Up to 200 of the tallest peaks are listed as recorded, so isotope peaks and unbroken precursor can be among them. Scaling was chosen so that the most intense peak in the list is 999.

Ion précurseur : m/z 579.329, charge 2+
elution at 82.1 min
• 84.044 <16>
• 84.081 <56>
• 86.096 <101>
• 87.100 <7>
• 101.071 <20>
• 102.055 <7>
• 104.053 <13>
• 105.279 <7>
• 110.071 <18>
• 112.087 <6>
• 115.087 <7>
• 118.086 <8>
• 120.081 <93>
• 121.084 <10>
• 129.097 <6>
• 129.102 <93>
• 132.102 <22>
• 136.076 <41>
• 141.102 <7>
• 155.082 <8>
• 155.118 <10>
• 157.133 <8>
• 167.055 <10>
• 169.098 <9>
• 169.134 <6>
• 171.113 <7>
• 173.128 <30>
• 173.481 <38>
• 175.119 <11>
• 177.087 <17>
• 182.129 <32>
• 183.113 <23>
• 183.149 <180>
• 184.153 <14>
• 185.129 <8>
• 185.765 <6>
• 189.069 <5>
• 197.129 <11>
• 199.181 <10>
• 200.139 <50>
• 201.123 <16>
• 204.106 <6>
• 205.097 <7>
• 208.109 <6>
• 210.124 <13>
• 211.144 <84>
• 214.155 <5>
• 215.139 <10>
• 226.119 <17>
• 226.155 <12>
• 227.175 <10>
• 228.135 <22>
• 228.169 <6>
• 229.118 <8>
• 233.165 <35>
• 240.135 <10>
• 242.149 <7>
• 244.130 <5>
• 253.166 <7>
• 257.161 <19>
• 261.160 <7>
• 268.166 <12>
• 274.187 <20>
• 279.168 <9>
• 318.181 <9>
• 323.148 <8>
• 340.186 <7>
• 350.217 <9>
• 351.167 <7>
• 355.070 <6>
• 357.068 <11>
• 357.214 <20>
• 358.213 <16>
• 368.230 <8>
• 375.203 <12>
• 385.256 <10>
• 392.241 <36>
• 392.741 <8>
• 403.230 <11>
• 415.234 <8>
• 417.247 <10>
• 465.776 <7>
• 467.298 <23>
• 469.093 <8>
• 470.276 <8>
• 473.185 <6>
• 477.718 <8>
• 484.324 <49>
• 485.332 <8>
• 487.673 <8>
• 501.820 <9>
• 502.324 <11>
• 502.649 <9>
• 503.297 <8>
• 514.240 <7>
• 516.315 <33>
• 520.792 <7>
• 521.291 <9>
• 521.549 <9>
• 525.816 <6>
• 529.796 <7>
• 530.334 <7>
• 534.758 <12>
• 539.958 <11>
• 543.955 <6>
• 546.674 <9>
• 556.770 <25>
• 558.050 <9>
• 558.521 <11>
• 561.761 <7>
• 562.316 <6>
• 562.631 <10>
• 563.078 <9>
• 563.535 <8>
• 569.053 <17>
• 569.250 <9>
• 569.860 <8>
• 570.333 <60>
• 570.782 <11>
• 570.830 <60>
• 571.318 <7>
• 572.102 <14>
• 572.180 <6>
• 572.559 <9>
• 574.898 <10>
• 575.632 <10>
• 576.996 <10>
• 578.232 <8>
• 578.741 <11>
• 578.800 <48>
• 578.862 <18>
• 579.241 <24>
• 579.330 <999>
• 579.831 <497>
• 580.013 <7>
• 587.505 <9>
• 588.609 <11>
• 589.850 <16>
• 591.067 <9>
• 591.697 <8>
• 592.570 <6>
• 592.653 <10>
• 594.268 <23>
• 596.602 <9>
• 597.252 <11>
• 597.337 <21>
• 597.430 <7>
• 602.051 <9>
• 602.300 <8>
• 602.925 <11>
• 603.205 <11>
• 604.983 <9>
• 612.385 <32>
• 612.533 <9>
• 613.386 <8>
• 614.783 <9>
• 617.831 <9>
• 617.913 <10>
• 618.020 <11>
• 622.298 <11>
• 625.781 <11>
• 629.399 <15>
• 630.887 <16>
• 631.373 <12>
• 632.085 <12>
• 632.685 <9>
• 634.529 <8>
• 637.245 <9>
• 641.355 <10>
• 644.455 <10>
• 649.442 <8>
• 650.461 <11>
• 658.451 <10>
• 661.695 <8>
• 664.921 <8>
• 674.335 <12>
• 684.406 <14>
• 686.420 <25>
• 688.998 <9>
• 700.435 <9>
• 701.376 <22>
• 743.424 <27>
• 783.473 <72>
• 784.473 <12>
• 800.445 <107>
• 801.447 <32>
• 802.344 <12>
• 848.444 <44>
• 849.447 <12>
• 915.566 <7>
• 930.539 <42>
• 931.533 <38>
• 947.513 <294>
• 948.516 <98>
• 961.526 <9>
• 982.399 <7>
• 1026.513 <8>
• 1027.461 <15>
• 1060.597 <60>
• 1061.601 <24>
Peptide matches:
1. PLFGMQPIRV, 0.99
Modified residues: none | Formula: C54H88N14O12S | Calculated mass: 1156.6427 Da | Intensity explained: 57% | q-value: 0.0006 | Protein: Asparagine synthetase [glutamine-hydrolyzing] (ASNS, P08243) | Position in protein: 55-64 | Protein's organism: Homo sapiens | Observed mass: 1156.643 Da
Fragment annotation:
| m/z | ion |
|---|---|
| 84.04 | imm(Q-NH3) |
| 86.10 | imm(L/I) |
| 87.10 | imm(L/I) isotope |
| 101.07 | imm(Q) |
| 104.05 | imm(M) |
| 112.09 | imm(R-NH3) |
| 118.09 | y1 |
| 120.08 | imm(F) |
| 121.08 | imm(F) isotope |
| 183.15 | a2 |
| 184.15 | a2 isotope |
| 189.07 | int. GM |
| 205.10 | int. FG |
| 211.14 | b2 |
| 226.12 | int. QP |
| 233.17 | int. LF-CO |
| 257.16 | y2-NH3 |
| 261.16 | int. LF |
| 274.19 | y2 |
| 318.18 | int. LFG |
| 358.21 | b3 |
| 415.23 | b4 |
| 467.30 | y4-NH3 |
| 484.32 | y4 |
| 485.33 | y4 isotope |
| 520.79 | b9++ |
| 521.29 | b9++ isotope |
| 579.33 | p++ |
| 579.83 | p++ isotope |
| 612.39 | y5 |
| 613.39 | y5 isotope |
| 674.34 | b6 |
| 743.42 | y6 |
| 800.45 | y7 |
| 801.45 | y7 isotope |
| 947.51 | y8 |
| 948.52 | y8 isotope |
| 1060.60 | y9 |
| 1061.60 | y9 isotope |

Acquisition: Organism of origin: Homo sapiens. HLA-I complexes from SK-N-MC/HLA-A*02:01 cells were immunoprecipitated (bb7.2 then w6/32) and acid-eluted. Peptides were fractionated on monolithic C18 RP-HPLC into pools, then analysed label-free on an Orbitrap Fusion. Conditions of this sample: run type: fraction series; strain: SK-N-MC expressing HLA-A*02:01; material: cells; health: Ewing sarcoma; treatment: interferon gamma; dose: 100 IU/mL; time: 24 h; extract: HLA class I peptides (bb7.2 immunoprecipitation); fraction: 1. Take into account that no protease digestion was applied to these peptides. The instrument in this experiment was Orbitrap Fusion; ions were fragmented by HCD.